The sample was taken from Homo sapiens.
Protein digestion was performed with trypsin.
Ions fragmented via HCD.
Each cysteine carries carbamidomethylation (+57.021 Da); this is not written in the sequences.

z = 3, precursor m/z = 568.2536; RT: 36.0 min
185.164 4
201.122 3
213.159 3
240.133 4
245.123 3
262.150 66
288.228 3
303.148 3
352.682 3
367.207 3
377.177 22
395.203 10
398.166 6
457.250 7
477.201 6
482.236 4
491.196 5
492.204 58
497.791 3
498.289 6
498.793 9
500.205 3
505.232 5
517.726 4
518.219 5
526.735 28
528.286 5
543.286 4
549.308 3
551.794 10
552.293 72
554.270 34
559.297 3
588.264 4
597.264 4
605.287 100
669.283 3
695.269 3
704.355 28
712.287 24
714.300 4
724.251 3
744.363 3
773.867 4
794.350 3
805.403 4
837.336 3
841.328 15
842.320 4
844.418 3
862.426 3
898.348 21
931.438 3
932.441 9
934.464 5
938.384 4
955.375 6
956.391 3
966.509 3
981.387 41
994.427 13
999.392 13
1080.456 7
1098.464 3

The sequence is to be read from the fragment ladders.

Neutral mass 1701.739 Da (precursor m/z 568.2536, 3+).

In the y series, reading runs from the C-terminus and begins at water plus a proton (19.018):
y2 262.150: +243.132 = a gap (could be D + K, or R + S, in either order)
y3 377.177: +115.027 = D
y4 492.204: +115.027 = D
y5 605.287: +113.083 = L/I
y6 704.355: +99.068 = V
y7 805.403: +101.048 = T
y8 862.426: +57.023 = G
Difference between MH+ and the last y ion: 840.32 = residues left unassigned

The b series is read from the N-terminus and starts from a proton (1.007):
b(n) 395.203: +394.196 = residues left unassigned
b(n) 482.236: +87.033 = S
b(n) 597.264: +115.028 = D
b(n) 712.287: +115.023 = D
b(n) 841.328: +129.041 = E
b(n) 898.348: +57.020 = G
b(n) 999.392: +101.044 = T
b(n) 1098.464: +99.072 = V

These singly charged ions give only part of the sequence: <394.196>SDDEGTVLDD<243.132>. I and L are not distinguished.

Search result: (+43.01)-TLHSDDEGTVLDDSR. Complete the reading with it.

- (+43.01)-TLH: calculated 394.196, observed 394.196
- SR: calculated 243.133, observed 243.132
Calculated mass 1701.744 Da; observed 1701.739 Da.

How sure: very high, 99%
Peak assignments: 185.164 [int. VL-CO] | 201.122 [int. TV] | 213.159 [int. VL] | 240.133 [b2-H2O] | 245.123 [y2-NH3] | 262.150 [y2] | 303.148 [y5++] | 352.682 [y6++] | 367.207 [a3] | 377.177 [y3] | 395.203 [b3] | 482.236 [b4] | 491.196 [b9-H2O++] | 492.204 [y4] | 500.205 [b9++] | 588.264 [y5-NH3] | 597.264 [b5] | 605.287 [y5] | 704.355 [y6] | 712.287 [b6] | 714.300 [y13-H2O++] | 805.403 [y7] | 841.328 [b7] | 844.418 [y8-H2O] | 862.426 [y8] | 898.348 [b8] | 981.387 [b9-H2O] | 999.392 [b9] | 1080.456 [b10-H2O] | 1098.464 [b10]